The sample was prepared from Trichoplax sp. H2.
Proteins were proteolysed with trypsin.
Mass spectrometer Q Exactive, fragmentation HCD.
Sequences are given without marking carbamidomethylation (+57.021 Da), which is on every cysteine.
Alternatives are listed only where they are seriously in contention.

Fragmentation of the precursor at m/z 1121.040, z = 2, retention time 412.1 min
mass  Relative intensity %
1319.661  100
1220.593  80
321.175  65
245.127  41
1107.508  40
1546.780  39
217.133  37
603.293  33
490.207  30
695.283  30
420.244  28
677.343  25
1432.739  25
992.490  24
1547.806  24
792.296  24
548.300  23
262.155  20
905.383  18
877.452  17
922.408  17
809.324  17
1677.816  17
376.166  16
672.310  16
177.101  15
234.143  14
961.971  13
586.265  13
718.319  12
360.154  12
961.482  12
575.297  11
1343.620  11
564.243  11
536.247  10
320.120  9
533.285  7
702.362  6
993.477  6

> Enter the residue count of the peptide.
It contains 20 residues.

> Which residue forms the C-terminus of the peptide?
The residue is lysine (K).

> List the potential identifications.
GFDPFMNIVLDDTVEQVSSK
Conf.: almost certain, 99%

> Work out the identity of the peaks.
177.101 [a2] | 217.133 [int PF-CO] | 234.143 [y2] | 245.127 [int PF] | 320.120 [b3] | 321.175 [y3] | 360.154 [int FDP] | 376.166 [int PFM] | 420.244 [y4] | 490.207 [int PFMN] | 536.247 [a5] | 548.300 [y5] | 564.243 [b5] | 603.293 [int PFMNI] | 677.343 [y6] | 695.283 [b6] | 702.362 [int PFMNIV] | 792.296 [b7-NH3] | 809.324 [b7] | 877.452 [y8] | 905.383 [b8-NH3] | 922.408 [b8] | 961.482 [y17 2+] | 992.490 [y9] | 1107.508 [y10] | 1220.593 [y11] | 1319.661 [y12] | 1432.739 [y13] | 1546.780 [y14] | 1677.816 [y15]

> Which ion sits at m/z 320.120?
Peak at m/z 320.120, assigned b3: the first 3 residues (GFD), charge 1+.